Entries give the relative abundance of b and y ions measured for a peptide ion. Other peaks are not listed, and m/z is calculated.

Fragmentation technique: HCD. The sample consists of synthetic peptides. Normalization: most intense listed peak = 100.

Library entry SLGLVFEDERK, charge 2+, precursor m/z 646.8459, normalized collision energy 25
147.113 | 3 = y1
201.123 | 23 = b2
258.145 | 56 = b3
303.214 | 12 = y2
371.229 | 53 = b4
412.201 | 5 = y6++
432.257 | 20 = y3
461.735 | 14 = y7++
470.297 | 24 = b5
518.277 | 15 = y8++
546.788 | 100 = y9++
547.283 | 56 = y4
573.793 | 2 = b10++
603.330 | 11 = y10++
617.366 | 3 = b6
676.326 | 25 = y5
746.408 | 2 = b7
823.394 | 94 = y6
861.435 | 3 = b8
922.463 | 58 = y7
990.478 | 2 = b9
1035.547 | 4 = y8
1092.568 | 28 = y9
1146.579 | 2 = b10

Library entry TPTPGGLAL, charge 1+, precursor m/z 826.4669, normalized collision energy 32
199.108 | 12 = b2
203.139 | 4 = y2
300.155 | 6 = b3
316.223 | 1 = y3
373.245 | 1 = y4
397.208 | 1 = b4
430.266 | 1 = y5
454.230 | 4 = b5
511.251 | 6 = b6
527.319 | 100 = y6
624.335 | 13 = b7
628.366 | 12 = y7
695.372 | 11 = b8
725.419 | 6 = y8

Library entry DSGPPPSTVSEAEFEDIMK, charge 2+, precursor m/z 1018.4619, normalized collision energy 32
147.113 | 16 = y1
203.066 | 1 = b2
260.088 | 8 = b3
278.153 | 31 = y2
357.140 | 46 = b4
391.237 | 15 = y3
454.193 | 20 = b5
506.264 | 22 = y4
551.246 | 2 = b6
635.307 | 11 = y5
638.278 | 3 = b7
739.326 | 3 = b8
782.375 | 21 = y6
791.869 | 10 = y14++
838.394 | 3 = b9
840.395 | 100 = y15++
888.922 | 74 = y16++
911.418 | 11 = y7
917.432 | 7 = y17++
982.455 | 21 = y8
1111.498 | 10 = y9
1198.530 | 49 = y10
1254.548 | 2 = b13
1297.598 | 25 = y11
1398.646 | 16 = y12
1485.678 | 13 = y13
1582.730 | 51 = y14
1679.783 | 63 = y15

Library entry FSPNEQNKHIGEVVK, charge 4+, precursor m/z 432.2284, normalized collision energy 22
147.113 | 4 = y1
173.128 | 1 = y3++
235.108 | 12 = b2
246.181 | 1 = y2
322.703 | 1 = y6++
391.232 | 2 = y7++
399.200 | 1 = b10+++
418.207 | 1 = b11+++
427.570 | 1 = y11+++
465.584 | 1 = y12+++
497.935 | 100 = y13+++
512.301 | 1 = y9++
526.946 | 28 = y14+++
531.314 | 2 = y5
541.754 | 1 = b9++
640.852 | 1 = y11++
644.398 | 1 = y6
697.873 | 3 = y12++
740.863 | 1 = b13++
781.457 | 1 = y7

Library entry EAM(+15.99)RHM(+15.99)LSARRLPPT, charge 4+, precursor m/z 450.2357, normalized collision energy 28
120.066 | 8 = y1
201.087 | 11 = b2
217.118 | 17 = y2
314.171 | 50 = y3
321.145 | 15 = b5++
386.553 | 4 = y10+++
394.663 | 7 = b6++
405.751 | 12 = y7++
432.240 | 16 = y11+++
449.267 | 48 = y8++
457.896 | 4 = b11+++
484.273 | 51 = y12+++
495.591 | 7 = b12+++
505.809 | 91 = y9++
527.942 | 6 = b13+++
533.285 | 100 = y13+++
556.964 | 58 = y14+++
560.292 | 5 = b14+++
579.327 | 66 = y10++
647.856 | 11 = y11++

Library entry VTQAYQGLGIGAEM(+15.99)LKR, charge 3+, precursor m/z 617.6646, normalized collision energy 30
175.119 | 34 = y1
201.123 | 62 = b2
329.182 | 13 = b3
400.219 | 15 = b4
410.721 | 14 = y7++
495.774 | 13 = y9++
580.826 | 58 = y11++
644.856 | 42 = y12++
692.376 | 11 = y5
726.387 | 68 = y13++
761.906 | 100 = y14++
763.413 | 17 = y6
820.435 | 61 = y7
825.935 | 45 = y15++
876.459 | 31 = y16++
990.540 | 28 = y9
1160.646 | 19 = y11